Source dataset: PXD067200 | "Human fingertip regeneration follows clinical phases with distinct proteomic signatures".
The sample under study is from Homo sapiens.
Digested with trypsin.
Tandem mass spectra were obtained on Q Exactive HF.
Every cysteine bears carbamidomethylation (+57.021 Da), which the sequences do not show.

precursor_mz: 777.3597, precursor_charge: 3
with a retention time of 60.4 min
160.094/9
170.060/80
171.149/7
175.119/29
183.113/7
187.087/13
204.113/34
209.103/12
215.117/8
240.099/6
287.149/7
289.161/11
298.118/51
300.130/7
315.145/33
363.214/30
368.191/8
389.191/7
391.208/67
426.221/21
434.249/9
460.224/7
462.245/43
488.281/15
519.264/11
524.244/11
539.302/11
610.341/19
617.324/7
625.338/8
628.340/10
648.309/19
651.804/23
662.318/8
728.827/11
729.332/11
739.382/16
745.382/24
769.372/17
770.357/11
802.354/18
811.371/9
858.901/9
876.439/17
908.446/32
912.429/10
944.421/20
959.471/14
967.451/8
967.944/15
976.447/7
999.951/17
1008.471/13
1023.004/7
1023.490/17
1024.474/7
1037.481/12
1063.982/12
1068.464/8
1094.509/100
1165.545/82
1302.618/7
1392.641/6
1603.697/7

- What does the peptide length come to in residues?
  Residue count: 19.

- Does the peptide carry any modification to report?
  Yes. Modification list: oxidation on M12.

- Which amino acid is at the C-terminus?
  Arginine (R).

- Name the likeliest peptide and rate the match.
  WQQGNIFSCSVM[+15.9949]HEALHNR [near certain, 99%]

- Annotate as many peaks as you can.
  175.119  y1
289.161  y2
426.221  y3
539.302  y4
610.341  y5
739.382  y6
876.439  y7
1023.490  y8
728.827  y12(2+)
1603.697  y13
802.354  y13(2+)
858.901  y14(2+)
944.421  y16(2+)
1008.471  y17(2+)
315.145  b2
1392.641  y12-64
770.357  y13-64(2+)
912.429  y16-64(2+)
999.951  y17-17(2+)
1063.982  y18-17(2+)
298.118  b2-17
287.149  a2
300.130  int(QGN)
729.332  y12(2+)+i

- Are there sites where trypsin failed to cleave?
  Count: 0.

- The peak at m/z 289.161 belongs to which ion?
  m/z 289.161 is assigned as y2, that is, the last 2 residues (NR), charge 1+.

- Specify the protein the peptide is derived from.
  Immunoglobulin heavy constant gamma 3 (IGHG3, P01860), residues 347 to 365.

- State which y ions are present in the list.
  y1, y2, y3, y4, y5, y6, y7, y8, y12, y13, y14, y16 and y17.